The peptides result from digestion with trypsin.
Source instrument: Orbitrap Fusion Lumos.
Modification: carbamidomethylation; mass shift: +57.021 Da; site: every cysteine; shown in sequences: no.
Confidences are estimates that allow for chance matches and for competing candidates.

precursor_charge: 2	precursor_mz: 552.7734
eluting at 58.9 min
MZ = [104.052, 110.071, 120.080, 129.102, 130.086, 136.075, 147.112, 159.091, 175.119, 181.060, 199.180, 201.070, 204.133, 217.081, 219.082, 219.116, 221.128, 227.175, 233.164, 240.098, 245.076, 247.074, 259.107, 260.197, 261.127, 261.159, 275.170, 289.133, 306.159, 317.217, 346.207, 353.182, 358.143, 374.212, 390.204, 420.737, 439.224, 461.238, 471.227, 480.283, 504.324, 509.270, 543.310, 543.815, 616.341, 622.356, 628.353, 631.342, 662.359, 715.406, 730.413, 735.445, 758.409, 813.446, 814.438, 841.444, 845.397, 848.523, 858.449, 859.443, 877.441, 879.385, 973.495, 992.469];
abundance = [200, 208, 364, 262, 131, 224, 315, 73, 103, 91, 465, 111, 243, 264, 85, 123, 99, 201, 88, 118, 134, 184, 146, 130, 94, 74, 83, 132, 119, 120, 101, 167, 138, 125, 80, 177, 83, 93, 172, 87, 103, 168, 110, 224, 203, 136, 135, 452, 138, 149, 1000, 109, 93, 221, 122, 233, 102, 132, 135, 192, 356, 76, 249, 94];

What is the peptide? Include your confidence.
MDQPEMILK
P(correct): 99%
Alternatives: none

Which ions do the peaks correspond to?
y1 +K 147.11, y2 +L 260.20, y4 +MI 504.32, y6 +PE 730.41, y8 +DQ 973.50, b2 +MD 247.07, y1-H2O 129.10, y1-NH3 130.09, y5-NH3 616.34, y7-NH3 841.44, y7-H2O²⁺ 420.74, a2 219.08, PEM internal 358.14, PEMI internal 471.23, imm(M) 104.05